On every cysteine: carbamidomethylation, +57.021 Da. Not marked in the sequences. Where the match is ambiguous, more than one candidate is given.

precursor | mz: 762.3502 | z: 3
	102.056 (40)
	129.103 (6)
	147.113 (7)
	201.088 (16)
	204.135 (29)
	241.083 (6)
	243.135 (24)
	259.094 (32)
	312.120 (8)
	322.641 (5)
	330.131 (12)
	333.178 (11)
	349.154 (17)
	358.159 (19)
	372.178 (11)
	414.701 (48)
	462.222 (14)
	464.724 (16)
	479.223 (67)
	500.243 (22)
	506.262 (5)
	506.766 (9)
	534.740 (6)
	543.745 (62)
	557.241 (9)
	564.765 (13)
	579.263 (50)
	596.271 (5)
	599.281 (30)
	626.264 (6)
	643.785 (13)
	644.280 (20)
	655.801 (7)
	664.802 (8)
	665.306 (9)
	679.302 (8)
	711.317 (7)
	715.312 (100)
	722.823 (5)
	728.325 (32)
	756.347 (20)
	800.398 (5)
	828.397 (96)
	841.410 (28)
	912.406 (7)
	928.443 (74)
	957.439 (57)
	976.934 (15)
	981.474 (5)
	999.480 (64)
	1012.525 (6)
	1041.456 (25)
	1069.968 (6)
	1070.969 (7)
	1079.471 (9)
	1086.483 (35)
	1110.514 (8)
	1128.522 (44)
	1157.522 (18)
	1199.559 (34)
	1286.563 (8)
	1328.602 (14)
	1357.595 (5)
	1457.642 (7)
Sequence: [+42.0106]-CEIQAALEEAEASLEHEEGK
Confidence: 50%
Lower-ranked matches: [+42.0106]-CELQAALEEAEASLEHEEGK (50%)
The sequence fits with Ile and with Leu.
Neutral mass: 2284.029 Da
Peak annotations (first sequence): 102.06 imm. E, 129.10 y1-H2O, 147.11 y1, 201.09 int(EA), 204.14 y2, 241.08 int(EE-H2O), 243.14 int(EI), 259.09 int(EE), 312.12 int(EEA-H2O), 330.13 int(EEA), 333.18 y3, 372.18 int(LEE), 462.22 y4, 464.72 y8²⁺, 500.24 y9²⁺, 564.77 y10²⁺, 599.28 y5, 626.26 b5-H2O, 644.28 b5, 655.80 y12-H2O²⁺, 664.80 y12²⁺, 665.31 y12²⁺ isotope, 715.31 b6, 728.33 y6, 756.35 parent-H2O³⁺, 800.40 a7, 828.40 b7, 841.41 y7, 912.41 b16²⁺, 928.44 y8, 957.44 b8, 976.93 b17²⁺, 981.47 y9-H2O, 999.48 y9, 1041.46 b18²⁺, 1069.97 b19²⁺, 1086.48 b9, 1110.51 y10-H2O, 1128.52 y10, 1157.52 b10, 1199.56 y11, 1286.56 b11, 1328.60 y12, 1357.60 b12, 1457.64 y13

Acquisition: The sample was taken from Homo sapiens. Sample details: clinical group: histologically normal; time: adult; material: heart; extract: basic reversed-phase peptide fractionation; method: basic reversed-phase fractionation, LTQ Orbitrap Velos; fraction: 13. Cleaved with trypsin. Fragmented by HCD.